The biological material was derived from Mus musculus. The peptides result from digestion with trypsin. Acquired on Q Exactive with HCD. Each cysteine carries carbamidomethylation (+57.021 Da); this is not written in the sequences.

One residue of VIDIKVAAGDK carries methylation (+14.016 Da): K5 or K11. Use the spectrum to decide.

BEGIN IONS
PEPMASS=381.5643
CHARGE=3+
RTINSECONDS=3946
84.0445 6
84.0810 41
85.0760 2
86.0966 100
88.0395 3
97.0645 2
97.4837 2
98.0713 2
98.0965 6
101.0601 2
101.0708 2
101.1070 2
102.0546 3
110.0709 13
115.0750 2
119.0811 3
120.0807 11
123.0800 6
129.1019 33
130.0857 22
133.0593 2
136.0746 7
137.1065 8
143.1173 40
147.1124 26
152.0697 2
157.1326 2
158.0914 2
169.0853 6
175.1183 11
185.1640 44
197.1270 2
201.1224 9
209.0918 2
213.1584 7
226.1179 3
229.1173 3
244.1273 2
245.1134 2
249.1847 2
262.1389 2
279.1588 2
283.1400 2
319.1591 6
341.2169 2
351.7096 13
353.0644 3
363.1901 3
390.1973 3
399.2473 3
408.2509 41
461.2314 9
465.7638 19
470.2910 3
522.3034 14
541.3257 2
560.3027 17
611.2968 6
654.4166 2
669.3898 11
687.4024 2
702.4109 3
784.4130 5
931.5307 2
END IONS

Position of the modification: K5. Written out: VIDIK[+14.0157]VAAGDK. With the modification on K5 there is a fit to y(1)+ at 147.1124, y(5)+ at 461.2314 and y(6)+ at 560.3027; with it on K11 there is not.

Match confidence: probable, 90%
Labelled peaks: 147.1124 -> y(1)+ +K; 262.1389 -> y(2)+ +D; 319.1591 -> y(3)+ +G; 390.1973 -> y(4)+ +A; 461.2314 -> y(5)+ +A; 560.3027 -> y(6)+ +V; 702.4109 -> y(7)+ +K[+14.0157]; 351.7096 -> y(7)++; 408.2509 -> y(8)++ +I; 465.7638 -> y(9)++ +D; 522.3034 -> y(10)++ +I; 213.1584 -> b(2)+ +VI; 129.1019 -> y(1)-H2O+; 130.0857 -> y(1)-NH3+; 244.1273 -> y(2)-H2O+; 245.1134 -> y(2)-NH3+; 399.2473 -> y(8)-H2O++; 185.1640 -> a(2)+; 201.1224 -> int ID-CO; 229.1173 -> int ID; 84.0810 -> imm(K-NH3); 86.0966 -> imm(L/I); 88.0395 -> imm(D); 101.1070 -> imm(K)